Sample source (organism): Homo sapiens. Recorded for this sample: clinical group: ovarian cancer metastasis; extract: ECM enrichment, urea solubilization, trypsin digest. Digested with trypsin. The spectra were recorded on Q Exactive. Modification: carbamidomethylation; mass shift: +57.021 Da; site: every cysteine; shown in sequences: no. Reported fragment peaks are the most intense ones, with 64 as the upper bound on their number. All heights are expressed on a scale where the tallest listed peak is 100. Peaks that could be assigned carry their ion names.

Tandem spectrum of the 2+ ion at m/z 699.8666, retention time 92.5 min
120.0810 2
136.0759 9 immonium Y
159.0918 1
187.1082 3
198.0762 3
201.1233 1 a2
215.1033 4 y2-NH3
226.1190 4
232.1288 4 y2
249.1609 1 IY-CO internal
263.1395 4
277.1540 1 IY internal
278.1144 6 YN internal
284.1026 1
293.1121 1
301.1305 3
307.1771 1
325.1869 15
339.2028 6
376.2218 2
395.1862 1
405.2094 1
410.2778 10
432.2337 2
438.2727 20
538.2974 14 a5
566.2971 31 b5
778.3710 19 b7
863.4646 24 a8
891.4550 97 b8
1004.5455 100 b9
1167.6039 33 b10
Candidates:
1) LDSLHPDLIYNV (prob. 85%)
2) none of these (prob. 15%)
PTMs: none
Calculated monoisotopic mass: 1397.7191 Da
Matched intensity: 81%
Cleavages seen: 5 of 11
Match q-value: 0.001
Source protein: Coronin-1B (CORO1B, Q9BR76)
Position in protein: 171-182
Peptide ends: one end was not made by the enzyme